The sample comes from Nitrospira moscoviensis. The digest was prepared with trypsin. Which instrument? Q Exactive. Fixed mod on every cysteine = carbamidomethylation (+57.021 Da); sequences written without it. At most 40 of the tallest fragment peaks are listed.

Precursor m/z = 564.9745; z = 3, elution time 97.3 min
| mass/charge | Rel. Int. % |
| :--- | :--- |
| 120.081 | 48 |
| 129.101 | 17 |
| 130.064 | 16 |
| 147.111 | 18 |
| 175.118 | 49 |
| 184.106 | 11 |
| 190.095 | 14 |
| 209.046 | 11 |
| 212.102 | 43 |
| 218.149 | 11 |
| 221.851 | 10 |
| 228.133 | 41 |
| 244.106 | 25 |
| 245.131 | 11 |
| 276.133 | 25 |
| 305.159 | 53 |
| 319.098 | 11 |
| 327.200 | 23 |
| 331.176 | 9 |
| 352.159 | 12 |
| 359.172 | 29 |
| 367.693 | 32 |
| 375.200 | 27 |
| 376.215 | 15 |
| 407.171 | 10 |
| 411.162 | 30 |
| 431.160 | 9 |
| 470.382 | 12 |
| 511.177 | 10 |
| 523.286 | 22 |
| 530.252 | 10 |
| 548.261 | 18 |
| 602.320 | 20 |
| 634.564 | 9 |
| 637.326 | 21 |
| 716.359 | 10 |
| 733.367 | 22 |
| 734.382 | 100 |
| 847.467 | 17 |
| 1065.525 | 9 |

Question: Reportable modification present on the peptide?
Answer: The answer is no.

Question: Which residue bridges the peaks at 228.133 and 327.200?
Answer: They sit 99.067 apart, and that matches valine (V) (residue mass 99.068).

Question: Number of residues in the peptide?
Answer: The peptide has 15 residues.

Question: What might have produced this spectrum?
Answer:
  VQVFQMLLPNFSAAK: very strong, 99%

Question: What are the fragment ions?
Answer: 120.081 imm F; 129.101 y1-H2O; 147.111 y1; 184.106 internal PN-CO; 212.102 internal PN; 218.149 y2; 228.133 b2; 245.131 internal ML; 276.133 internal FQ; 327.200 b3; 367.693 y7++; 375.200 internal QVF; 376.215 y4; 407.171 internal FQM; 523.286 y5; 602.320 b5; 637.326 y6; 716.359 y7-H2O; 733.367 b6; 734.382 y7; 847.467 y8

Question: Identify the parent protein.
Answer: peptidylprolyl isomerase (NITMOv2_4628, A0A0K2GJH1), residues 147 to 161.